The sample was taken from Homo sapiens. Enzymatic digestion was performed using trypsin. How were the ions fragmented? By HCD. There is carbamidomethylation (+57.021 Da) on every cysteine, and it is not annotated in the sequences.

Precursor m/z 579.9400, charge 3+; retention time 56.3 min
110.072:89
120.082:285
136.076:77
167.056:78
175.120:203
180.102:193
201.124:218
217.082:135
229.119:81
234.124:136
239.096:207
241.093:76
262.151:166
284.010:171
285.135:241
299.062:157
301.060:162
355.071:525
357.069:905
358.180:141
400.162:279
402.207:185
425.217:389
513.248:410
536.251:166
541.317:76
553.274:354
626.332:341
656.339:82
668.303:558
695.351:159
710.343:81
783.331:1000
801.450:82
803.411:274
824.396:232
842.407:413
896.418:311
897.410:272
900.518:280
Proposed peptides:
- FHDLLSQ[+0.9840]LDDQYSR - 0.90
Modified residues: deamidation on Q7
Chemical formula: C76H112N20O27
Precursor mass error: -1.4 ppm
Intensity explained: 60%
Cleavages seen: 11 of 13
Organism: Homo sapiens
Measured neutral mass: 1736.798 Da
Residues whose order the peaks leave open: F1-H2, S6-Q7
Peak annotations: 783.33 = y_6 | 668.30 = y_5 | 842.41 = b_7 | 513.25 = b_4 | 425.22 = y_3 | 553.27 = y_4 | 626.33 = b_5 | 896.42 = y_7 | 120.08 = immonium F | 400.16 = b_3 | 285.14 = b_2 | 824.40 = b_7-H2O | 201.12 = int LS | 175.12 = y_1 | 262.15 = y_2 | 536.25 = y_4-NH3 | 695.35 = b_6-H2O | 217.08 = int SQ[+0.9840] | 110.07 = immonium H | 229.12 = int DL | 136.08 = immonium Y